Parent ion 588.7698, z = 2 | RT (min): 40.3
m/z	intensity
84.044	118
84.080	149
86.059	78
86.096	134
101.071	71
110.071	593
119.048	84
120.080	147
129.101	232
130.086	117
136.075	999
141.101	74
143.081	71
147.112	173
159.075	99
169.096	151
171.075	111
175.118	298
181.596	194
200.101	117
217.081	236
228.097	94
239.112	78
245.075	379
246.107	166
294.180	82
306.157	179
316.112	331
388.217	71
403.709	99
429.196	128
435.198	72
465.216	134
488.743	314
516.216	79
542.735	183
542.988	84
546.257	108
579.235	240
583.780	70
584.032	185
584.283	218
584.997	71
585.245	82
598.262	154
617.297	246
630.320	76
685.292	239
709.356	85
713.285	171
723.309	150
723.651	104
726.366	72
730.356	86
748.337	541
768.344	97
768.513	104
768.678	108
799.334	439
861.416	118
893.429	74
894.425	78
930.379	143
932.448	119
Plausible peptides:
* DEAIMAQQDR (confidence 99%)
Mods: none | Elemental formula: C46H77N15O19S | Calculated mass: 1175.5241 Da | Error: +0.8 ppm | Backbone bonds with an ion: 6 of 9 | Protein: Ubiquitin thioesterase OTUB1 (OTUB1, Q96FW1) | Species: Homo sapiens | Cleavage: one end was not made by the enzyme | Order taken from the database: D1-E2, Q7-D9
Peak assignments:
- Imm-E-H2O, 84.044
- Imm-L/I, 86.096
- Imm-Q, 101.071
- y1, 175.118
- a2, 217.081
- b2, 245.075
- b3, 316.112
- b4, 429.196
- y4, 546.257
- y5, 617.297
- y6, 748.337
- y7, 861.416
- y8, 932.448

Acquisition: The specimen is from Homo sapiens. Recorded for this sample: material: sural nerve tissue, fresh frozen; extract: RIPA buffer then 8 M urea, Bullet Blender; dose: 10000 µg tissue. Digestion enzyme: trypsin. The peptide ions were fragmented by HCD; the mass spectrometer was Orbitrap Eclipse.